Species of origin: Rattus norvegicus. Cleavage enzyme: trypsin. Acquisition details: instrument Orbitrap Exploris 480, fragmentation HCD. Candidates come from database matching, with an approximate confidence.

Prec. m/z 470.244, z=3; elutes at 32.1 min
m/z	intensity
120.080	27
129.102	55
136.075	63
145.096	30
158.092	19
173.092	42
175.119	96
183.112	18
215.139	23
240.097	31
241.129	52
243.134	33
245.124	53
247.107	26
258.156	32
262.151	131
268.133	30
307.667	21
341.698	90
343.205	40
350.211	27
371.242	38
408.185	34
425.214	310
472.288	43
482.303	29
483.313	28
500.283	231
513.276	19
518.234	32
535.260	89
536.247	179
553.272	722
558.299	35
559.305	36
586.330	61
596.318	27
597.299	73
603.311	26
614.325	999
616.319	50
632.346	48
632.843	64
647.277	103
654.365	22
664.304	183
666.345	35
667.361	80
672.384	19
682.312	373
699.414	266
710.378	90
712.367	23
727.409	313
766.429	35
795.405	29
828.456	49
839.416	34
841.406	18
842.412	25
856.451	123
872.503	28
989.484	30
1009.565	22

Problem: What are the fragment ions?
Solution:
175.119,y1
262.151,y2
425.214,y3
553.272,y4
682.312,y5
795.405,y6
258.156,b2
371.242,b3
500.283,b4
614.325,b5
307.667,b5++
727.409,b6
856.451,b7
158.092,y1-NH3
245.124,y2-NH3
408.185,y3-NH3
535.260,y4-H2O
536.247,y4-NH3
268.133,y4-H2O++
664.304,y5-H2O
241.129,b2-NH3
596.318,b5-H2O
597.299,b5-NH3
710.378,b6-NH3
472.288,a4
586.330,a5
699.414,a6
828.456,a7
215.139,int(LE-CO)
243.134,int(LE)
513.276,int(RLEN)
136.075,imm Y

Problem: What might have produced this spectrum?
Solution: TRLENLEQYSR (prob. 99%)